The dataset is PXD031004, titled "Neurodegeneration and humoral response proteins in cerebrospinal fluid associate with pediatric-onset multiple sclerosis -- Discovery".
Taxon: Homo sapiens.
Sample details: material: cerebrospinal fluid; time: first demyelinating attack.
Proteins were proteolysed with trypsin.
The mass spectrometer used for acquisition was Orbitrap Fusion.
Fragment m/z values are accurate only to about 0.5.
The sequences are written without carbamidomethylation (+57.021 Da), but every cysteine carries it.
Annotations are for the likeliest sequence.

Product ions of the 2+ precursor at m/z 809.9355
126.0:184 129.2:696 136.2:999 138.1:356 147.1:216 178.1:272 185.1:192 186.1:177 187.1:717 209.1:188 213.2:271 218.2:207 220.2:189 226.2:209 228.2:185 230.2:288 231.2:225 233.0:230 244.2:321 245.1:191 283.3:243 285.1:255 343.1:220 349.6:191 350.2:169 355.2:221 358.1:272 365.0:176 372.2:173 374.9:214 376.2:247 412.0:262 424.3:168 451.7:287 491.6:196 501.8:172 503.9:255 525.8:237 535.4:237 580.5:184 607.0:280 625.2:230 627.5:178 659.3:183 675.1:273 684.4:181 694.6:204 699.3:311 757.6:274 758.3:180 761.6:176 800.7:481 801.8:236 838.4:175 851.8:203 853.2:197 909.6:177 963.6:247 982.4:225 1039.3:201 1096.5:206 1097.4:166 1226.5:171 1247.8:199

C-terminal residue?
Residue: lysine (K).

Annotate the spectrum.
147.1 [y(1) +K], 535.4 [y(4) +KEM], 761.6 [y(6) +LI], 963.6 [y(8) +TT], 1247.8 [y(10) +HF], 244.2 [b(2) +DK], 372.2 [b(3) +Q], 757.6 [b(6) +HFT], 129.2 [y(1)-H2O], 226.2 [b(2)-H2O], 355.2 [b(3)-NH3], 800.7 [p-H2O++]

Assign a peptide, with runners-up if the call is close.
DKQHFTTLIKEMK
Probability correct: 99%
Alternative assignments: none

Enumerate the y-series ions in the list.
y1, y4, y6, y8 and y10.

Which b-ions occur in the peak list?
b2, b3 and b6.

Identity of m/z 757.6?
The ion b(6) accounts for m/z 757.6: the first 6 residues (DKQHFT), charge 1+.